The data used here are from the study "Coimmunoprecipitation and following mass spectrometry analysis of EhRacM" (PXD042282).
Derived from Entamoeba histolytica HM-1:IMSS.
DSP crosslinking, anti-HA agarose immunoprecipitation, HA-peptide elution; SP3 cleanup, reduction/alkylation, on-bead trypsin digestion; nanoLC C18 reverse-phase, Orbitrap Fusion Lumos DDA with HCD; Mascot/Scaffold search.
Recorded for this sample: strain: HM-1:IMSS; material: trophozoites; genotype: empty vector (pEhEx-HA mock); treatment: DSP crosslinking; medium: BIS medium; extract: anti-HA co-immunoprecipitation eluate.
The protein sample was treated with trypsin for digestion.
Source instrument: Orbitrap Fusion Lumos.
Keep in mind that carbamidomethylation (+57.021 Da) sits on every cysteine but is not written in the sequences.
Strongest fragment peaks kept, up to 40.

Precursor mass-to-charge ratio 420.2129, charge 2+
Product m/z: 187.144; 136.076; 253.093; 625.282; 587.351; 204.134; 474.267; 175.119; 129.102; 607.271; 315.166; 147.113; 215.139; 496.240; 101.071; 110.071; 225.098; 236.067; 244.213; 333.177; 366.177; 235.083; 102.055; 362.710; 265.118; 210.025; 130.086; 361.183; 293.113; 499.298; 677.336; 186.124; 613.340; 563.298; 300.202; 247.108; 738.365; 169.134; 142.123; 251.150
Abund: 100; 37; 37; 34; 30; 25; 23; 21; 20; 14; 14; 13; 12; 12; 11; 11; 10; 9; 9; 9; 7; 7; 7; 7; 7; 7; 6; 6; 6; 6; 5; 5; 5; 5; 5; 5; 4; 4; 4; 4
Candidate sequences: {"TIEYEGK": "99%"}
Theoretical neutral mass: 838.4072 Da
Precursor mass error: +4.8 ppm
Intensity explained: 58%
Neutral mass: 838.411 Da
Order not shown by the fragments: none
Peak assignments: 187.144 [a2], 136.076 [immonium Y], 625.282 [y5], 204.134 [y2], 129.102 [y1-H2O], 607.271 [y5-H2O], 315.166 [y3-H2O], 147.113 [y1], 215.139 [b2], 496.240 [y4], 333.177 [y3], 102.055 [immonium E], 265.118 [internal-EY-CO], 130.086 [y1-NH3], 293.113 [internal-EY], 186.124 [y2-H2O], 738.365 [y6]